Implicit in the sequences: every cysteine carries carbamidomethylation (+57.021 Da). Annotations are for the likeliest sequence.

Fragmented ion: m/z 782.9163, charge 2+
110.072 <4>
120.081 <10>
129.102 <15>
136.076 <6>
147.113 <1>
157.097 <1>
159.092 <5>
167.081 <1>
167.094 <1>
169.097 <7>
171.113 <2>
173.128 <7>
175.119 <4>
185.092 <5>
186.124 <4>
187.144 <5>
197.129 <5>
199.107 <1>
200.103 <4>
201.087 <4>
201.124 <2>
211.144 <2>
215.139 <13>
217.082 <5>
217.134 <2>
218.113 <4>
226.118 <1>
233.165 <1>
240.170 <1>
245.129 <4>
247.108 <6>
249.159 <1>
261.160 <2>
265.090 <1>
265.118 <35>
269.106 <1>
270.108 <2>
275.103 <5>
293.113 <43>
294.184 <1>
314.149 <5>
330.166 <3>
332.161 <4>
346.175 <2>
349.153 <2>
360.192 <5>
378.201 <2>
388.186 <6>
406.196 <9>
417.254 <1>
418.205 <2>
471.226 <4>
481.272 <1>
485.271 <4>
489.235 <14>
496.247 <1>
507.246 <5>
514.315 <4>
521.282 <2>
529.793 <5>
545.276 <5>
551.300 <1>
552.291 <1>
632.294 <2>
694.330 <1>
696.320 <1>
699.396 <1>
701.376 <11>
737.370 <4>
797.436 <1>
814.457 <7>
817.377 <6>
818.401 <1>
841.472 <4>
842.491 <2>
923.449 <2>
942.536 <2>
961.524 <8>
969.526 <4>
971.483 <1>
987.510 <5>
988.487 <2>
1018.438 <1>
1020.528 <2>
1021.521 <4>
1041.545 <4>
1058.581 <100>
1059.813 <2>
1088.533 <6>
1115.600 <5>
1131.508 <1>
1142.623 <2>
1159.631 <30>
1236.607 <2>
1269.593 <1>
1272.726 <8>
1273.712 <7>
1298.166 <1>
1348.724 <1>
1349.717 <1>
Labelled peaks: 1058.581 is y9; 293.113 is b2; 265.118 is a2; 1159.631 is y10; 489.235 is b4-H2O; 215.139 is internal IT; 701.376 is y6; 120.081 is imm(F); 406.196 is b3; 1272.726 is y11; 961.524 is y8; 814.457 is y7; 136.076 is imm(Y); 388.186 is b3-H2O; 275.103 is b2-H2O; 197.129 is internal PV; 187.144 is internal IT-CO; 529.793 is y9^2; 507.246 is b4; 545.276 is y5; 245.129 is internal PF; 201.087 is y2-NH3; 514.315 is internal PFIR; 218.113 is y2; 1041.545 is y9-NH3; 200.103 is y2-H2O; 349.153 is y3; 521.282 is y9-NH3^2; 171.113 is internal TP-CO; 217.134 is internal PF-CO; 378.201 is a3; 346.175 is internal TPF; 261.160 is internal FI; 233.165 is internal FI-CO; 199.107 is internal TP; 797.436 is y7-NH3; 481.272 is y8^2
Rank 1: EYITPFIRPVMQA
How sure: 99%
Mods: none | Formula: C73H113N17O19S | Error: +3.9 ppm | Bonds covered: 9 of 12 | Protein match: Importin-7 (IPO7, O95373) | Neutral mass: 1563.818 Da | Order taken from the database: E1-Y2, P9-V10, Q12-A13

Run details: Sample from Homo sapiens. Conditions of this sample: run type: fraction series; strain: Hep3B; material: cells; health: hepatocellular carcinoma; method: Q Exactive, data-dependent LC-MS/MS; fraction: fraction 14. Precursor fragmentation: HCD.